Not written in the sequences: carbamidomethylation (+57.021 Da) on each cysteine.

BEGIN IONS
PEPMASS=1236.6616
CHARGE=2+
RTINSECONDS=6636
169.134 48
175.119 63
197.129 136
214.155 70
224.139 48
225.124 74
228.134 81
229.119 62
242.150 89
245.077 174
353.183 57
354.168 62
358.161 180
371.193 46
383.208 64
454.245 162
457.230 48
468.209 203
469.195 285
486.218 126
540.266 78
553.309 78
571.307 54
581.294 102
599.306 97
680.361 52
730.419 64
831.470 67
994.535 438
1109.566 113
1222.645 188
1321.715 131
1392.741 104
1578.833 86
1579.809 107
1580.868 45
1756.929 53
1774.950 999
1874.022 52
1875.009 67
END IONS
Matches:
* QLEDLVPVWAVLDYTGSALVQR - firm
Calculated monoisotopic mass: 2471.3060 Da
Error: +1.1 ppm
Explained intensity: 94%
Protein match: Acetolactate synthase small subunit, mitochondrial (MMYC01_201401, A0A175WCH9)
Protein positions: 148-169
Species: Madurella mycetomatis
Precursor neutral mass: 2471.309 Da
Order taken from the database: Q1-L2, P7-V8, G16-Q21
Ions assigned: 169.134: internal-VP-CO; 175.119: y1; 197.129: internal-VP; 214.155: a2; 224.139: b2-H2O; 225.124: b2-NH3; 228.134: internal-VQ; 229.119: internal-DL; 242.150: b2; 245.077: internal-ED; 353.183: b3-H2O; 354.168: b3-NH3; 358.161: internal-LED; 371.193: b3; 383.208: internal-PVW; 454.245: internal-PVWA; 457.230: internal-EDLV; 468.209: b4-H2O; 469.195: b4-NH3; 486.218: b4; 571.307: a5; 581.294: b5-H2O; 599.306: b5; 680.361: b6-H2O; 730.419: y7; 831.470: y8; 994.535: y9; 1109.566: y10; 1222.645: y11; 1321.715: y12; 1392.741: y13; 1578.833: y14; 1756.929: y16-H2O; 1774.950: y16; 1874.022: y17; 1875.009: y17 M+1

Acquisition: Origin (species): Madurella mycetomatis. Sample conditions: strain: MM55; material: mycelia; treatment: iron limitation; time: 7 days; medium: iron-deplete yeast nitrogen base with glucose and glutamine, pH 6.5; extract: SDS lysate, FASP tryptic digest. Proteolytic enzyme: trypsin. Setup: Q Exactive, HCD.